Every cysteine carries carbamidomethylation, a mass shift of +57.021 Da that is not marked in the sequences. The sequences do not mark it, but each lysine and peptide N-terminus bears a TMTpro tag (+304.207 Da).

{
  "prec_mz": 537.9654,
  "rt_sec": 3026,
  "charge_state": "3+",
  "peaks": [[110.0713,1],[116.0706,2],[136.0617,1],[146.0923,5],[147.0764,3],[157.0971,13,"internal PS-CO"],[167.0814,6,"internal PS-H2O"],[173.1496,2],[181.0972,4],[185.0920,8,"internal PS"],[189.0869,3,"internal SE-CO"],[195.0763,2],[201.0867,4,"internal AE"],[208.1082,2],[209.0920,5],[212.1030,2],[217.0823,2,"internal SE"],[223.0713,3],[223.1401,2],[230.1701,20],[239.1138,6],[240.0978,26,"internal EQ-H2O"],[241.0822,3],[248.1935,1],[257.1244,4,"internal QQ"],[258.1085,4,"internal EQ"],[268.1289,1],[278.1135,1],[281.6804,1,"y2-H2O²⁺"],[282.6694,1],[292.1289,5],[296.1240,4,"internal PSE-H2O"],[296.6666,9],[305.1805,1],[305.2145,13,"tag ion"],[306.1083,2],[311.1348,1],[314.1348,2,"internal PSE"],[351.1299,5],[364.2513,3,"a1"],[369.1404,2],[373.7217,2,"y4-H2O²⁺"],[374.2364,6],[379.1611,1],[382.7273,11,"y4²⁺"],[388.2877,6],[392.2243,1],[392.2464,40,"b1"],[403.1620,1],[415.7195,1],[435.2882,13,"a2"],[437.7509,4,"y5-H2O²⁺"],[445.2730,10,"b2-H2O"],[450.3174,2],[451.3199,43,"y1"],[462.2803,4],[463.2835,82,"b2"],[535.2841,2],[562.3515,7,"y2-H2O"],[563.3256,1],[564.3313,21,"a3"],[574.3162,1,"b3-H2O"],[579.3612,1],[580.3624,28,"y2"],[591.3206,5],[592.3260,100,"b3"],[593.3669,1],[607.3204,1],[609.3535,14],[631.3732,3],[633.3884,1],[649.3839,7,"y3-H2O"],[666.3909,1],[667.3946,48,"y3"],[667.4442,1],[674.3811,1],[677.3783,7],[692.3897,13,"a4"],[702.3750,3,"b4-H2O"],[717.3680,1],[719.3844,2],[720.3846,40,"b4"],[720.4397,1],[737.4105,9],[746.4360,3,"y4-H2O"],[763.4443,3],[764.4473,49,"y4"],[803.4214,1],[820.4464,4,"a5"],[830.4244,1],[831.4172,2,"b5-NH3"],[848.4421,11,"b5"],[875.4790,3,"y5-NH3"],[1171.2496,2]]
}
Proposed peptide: SAEQQPSEK (very high)
Modified residues: only the fixed ones | Elemental formula: C56[13C]14H116N14[15N]4O24 | Calculated mass: 1610.8761 Da | Mass error: -1.1 ppm | Share of listed intensity explained: 78% | Cleavages seen: 8 of 8 | Source protein: Calpastatin (CAST, P20810) | Measured neutral mass: 1610.874 Da

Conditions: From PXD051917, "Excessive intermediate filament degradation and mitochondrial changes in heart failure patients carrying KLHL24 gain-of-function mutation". The sample comes from Homo sapiens. Enzyme: trypsin. Spectra were acquired by HCD fragmentation; the instrument was Orbitrap Exploris 480.